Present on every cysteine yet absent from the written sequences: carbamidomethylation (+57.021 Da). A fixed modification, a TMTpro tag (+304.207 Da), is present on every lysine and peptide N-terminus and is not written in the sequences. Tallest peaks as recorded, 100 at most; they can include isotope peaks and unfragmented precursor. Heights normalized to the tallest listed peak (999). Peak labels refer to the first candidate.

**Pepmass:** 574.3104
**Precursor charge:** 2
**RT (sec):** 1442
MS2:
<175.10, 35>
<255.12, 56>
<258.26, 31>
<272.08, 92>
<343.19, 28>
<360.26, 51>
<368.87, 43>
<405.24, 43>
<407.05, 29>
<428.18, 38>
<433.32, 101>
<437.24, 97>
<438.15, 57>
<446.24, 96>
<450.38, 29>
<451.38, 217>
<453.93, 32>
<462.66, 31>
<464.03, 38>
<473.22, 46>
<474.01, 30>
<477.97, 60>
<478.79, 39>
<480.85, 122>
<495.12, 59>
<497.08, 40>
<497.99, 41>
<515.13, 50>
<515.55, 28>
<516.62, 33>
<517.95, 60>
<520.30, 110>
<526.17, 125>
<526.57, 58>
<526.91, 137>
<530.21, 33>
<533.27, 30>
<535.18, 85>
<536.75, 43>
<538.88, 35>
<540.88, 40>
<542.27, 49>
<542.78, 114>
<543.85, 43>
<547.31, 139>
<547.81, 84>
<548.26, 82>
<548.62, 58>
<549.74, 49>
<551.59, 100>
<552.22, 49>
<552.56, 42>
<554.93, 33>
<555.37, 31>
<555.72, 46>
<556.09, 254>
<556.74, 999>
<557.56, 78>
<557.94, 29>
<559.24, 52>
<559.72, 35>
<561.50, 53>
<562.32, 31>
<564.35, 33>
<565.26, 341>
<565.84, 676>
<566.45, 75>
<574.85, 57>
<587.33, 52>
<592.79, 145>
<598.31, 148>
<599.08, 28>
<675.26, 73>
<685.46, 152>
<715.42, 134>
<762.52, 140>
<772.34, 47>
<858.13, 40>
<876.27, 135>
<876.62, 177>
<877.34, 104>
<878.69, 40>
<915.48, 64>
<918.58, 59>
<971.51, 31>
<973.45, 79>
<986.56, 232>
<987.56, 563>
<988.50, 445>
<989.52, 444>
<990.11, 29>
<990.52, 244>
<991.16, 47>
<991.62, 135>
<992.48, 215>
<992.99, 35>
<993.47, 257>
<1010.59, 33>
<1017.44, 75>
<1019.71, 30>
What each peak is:
y1: 175.10
y2: 272.08
b1: 433.32
y4: 473.22
b2: 561.50
precursor-H2O++: 565.26
y5: 587.33
y6: 715.42
b4: 762.52
b5: 876.62
b6: 973.45
Peptide call: QQNSNPR
How sure: good
Calculated mass: 1146.6066 Da; Precursor error: -0.3 ppm; Explained intensity: 12%; Backbone bonds with an ion: 6 of 6; Measured neutral mass: 1146.606 Da; Residues whose order the peaks leave open: none

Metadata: The specimen is from Homo sapiens. Sample details: material: cultured cells; extract: OOPS interface (RNA-bound proteins); mixed conditions: mesothelioma patient-derived cell lines 7T, 8T, 13T and healthy primary control cells. Protease: trypsin. Instrument and fragmentation method: Orbitrap Fusion Lumos, CID. MS2 resolution: low (0.5 m/z tolerance).